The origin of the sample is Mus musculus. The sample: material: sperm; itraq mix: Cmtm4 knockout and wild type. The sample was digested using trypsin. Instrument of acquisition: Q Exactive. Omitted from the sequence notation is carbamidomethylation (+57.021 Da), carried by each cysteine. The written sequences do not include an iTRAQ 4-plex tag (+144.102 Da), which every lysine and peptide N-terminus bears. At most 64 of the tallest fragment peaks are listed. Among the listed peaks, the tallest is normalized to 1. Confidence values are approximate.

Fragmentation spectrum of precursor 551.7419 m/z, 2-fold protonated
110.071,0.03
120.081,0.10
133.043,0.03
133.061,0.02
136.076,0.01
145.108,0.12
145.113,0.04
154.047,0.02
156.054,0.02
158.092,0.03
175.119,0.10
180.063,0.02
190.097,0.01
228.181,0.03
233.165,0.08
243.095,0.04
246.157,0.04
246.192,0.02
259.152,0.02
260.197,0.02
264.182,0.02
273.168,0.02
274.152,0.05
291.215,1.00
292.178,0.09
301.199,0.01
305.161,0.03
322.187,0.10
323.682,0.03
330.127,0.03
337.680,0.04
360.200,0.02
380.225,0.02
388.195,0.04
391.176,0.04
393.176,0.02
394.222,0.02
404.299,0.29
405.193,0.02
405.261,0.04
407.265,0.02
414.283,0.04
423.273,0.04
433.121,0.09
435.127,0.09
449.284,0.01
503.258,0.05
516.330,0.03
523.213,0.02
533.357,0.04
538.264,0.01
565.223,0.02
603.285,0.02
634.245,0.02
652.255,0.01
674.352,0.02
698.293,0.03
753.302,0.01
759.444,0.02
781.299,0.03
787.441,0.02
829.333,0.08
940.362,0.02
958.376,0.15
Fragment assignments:
- 175.119: y1
- 322.187: y2
- 538.264: y4
- 698.293: y5
- 829.333: y6
- 274.152: b1
- 405.193: b2
- 565.223: b3
- 652.255: b4
- 781.299: b5
- 158.092: y1-NH3
- 305.161: y2-NH3
- 634.245: b4-H2O
- 246.157: a1
- 753.302: a5
- 120.081: imm. F
- 133.043: imm. C(cam)
- 145.108: whole tag
Match: EMCSEFR [99%]
Mods: only the fixed ones
Chemical formula: C42[13C]3H71N12[15N]O15S2
Theoretical neutral mass: 1101.4705 Da
Precursor mass error: -1.1 ppm
Species: Mus musculus
Measured neutral mass: 1101.469 Da